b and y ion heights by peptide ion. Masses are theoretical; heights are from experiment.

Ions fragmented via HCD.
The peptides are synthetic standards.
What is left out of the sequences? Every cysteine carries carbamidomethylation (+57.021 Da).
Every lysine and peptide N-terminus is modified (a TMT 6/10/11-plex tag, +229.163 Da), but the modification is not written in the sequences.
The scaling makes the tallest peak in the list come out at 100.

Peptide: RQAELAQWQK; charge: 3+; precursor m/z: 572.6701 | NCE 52
193.639; 14 (b1++),
257.669; 11 (b2++),
293.187; 13 (b3++),
357.708; 90 (b4++),
376.276; 100 (y1),
386.271; 35 (b1),
414.250; 19 (b5++),
449.769; 6 (b6++),
504.334; 33 (y2),
514.330; 9 (b2),
585.367; 9 (b3),
690.414; 10 (y3),
714.410; 51 (b4),
827.494; 11 (b5),
898.531; 10 (b6)

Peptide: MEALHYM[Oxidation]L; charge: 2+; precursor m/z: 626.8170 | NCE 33
279.137; 13 (y2),
361.211; 2 (b1),
406.220; 100 (b5++),
442.201; 10 (y3),
487.752; 38 (b6++),
490.253; 5 (b2),
561.270; 41 (b7++),
579.260; 5 (y4),
674.374; 54 (b4),
811.433; 19 (b5),
974.497; 3 (b6)

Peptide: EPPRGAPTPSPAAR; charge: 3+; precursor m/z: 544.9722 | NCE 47
175.119; 86 (y1),
207.627; 4 (y4++),
246.156; 8 (y2),
299.669; 5 (y6++),
317.193; 5 (y3),
355.213; 16 (b4++),
359.213; 100 (b1),
383.724; 5 (b5++),
414.246; 35 (y4),
419.243; 21 (b6++),
456.266; 38 (b2),
467.769; 3 (b7++),
501.278; 17 (y5),
518.293; 41 (b8++),
540.799; 4 (y11++),
553.318; 3 (b3),
566.819; 2 (b9++),
589.325; 6 (y12++),
598.331; 64 (y6),
610.335; 27 (b10++),
637.852; 41 (y13++),
658.862; 4 (b11++),
694.380; 3 (b12++),
699.378; 10 (y7),
766.441; 2 (b5),
796.431; 31 (y8),
837.478; 2 (b6),
867.468; 4 (y9),
924.490; 14 (y10),
1035.578; 3 (b8),
1219.663; 1 (b10)